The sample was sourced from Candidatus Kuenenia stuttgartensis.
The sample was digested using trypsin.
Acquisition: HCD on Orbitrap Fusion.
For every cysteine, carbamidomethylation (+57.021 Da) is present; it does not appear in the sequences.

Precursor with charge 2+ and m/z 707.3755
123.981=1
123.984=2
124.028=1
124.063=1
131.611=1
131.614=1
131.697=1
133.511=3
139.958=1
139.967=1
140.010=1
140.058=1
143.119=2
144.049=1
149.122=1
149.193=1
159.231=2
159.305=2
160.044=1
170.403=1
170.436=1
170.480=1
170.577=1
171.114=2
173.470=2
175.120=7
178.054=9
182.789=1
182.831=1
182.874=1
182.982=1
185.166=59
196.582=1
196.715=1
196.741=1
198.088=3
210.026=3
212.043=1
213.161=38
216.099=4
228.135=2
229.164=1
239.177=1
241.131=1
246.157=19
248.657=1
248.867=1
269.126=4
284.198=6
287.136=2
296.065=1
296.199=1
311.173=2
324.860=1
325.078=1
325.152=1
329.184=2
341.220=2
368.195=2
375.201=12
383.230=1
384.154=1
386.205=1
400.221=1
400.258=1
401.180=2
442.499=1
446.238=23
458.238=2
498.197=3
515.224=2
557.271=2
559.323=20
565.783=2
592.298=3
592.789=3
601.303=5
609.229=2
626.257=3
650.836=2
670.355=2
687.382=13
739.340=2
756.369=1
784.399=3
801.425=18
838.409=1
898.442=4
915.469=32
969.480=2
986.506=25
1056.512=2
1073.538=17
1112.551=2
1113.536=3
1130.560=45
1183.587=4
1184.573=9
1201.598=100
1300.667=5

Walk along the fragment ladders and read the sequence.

The precursor is at m/z 707.3755, its charge is 2+, and its neutral mass is 1412.736 Da.

y ladder, starting at 19.018 for water plus a proton, read from the C-terminus:
y1 175.120: +156.102 = R
y2 246.157: +71.037 = A
y3 375.201: +129.044 = E
y4 446.238: +71.037 = A
y5 559.323: +113.085 = L/I
y6 687.382: +128.059 = Q
y7 801.425: +114.043 = N
y8 915.469: +114.044 = N
y9 986.506: +71.037 = A
y10 1073.538: +87.032 = S
y11 1130.560: +57.022 = G
y12 1201.598: +71.038 = A
y13 1300.667: +99.069 = V
Interval from the last y ion to the full peptide (MH+): 113.08 = L/I

Beginning at a proton (1.007), read the b ions from the N-terminus:
b2 213.161: +212.154 = a gap that could be L/I + V
b3 284.198: +71.037 = A
b4 341.220: +57.022 = G

This spectrum was matched to IVAGSANNQLAEAR, which has a computed mass of 1412.737 Da. The steps do not tell L from I, so the letters chosen there are not shown by the ladders.

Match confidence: firm, 99%
Peaks accounted for:
ion	m/z
internal VA-CO	143.119
internal VA	171.114
y1	175.120
a2	185.166
internal AGS-H2O	198.088
b2	213.161
internal AGS	216.099
internal VAG	228.135
y2	246.157
b3	284.198
internal AGSA	287.136
b4	341.220
y3	375.201
y4	446.238
y8++	458.238
y11-NH3++	557.271
y5	559.323
y11++	565.783
y12-H2O++	592.298
y12-NH3++	592.789
y12++	601.303
y13++	650.836
y6-NH3	670.355
y6	687.382
y7-NH3	784.399
y7	801.425
b9-NH3	838.409
y8-NH3	898.442
y8	915.469
y9-NH3	969.480
y9	986.506
y10-NH3	1056.512
y10	1073.538
y11-H2O	1112.551
y11-NH3	1113.536
y11	1130.560
y12-H2O	1183.587
y12-NH3	1184.573
y12	1201.598
y13	1300.667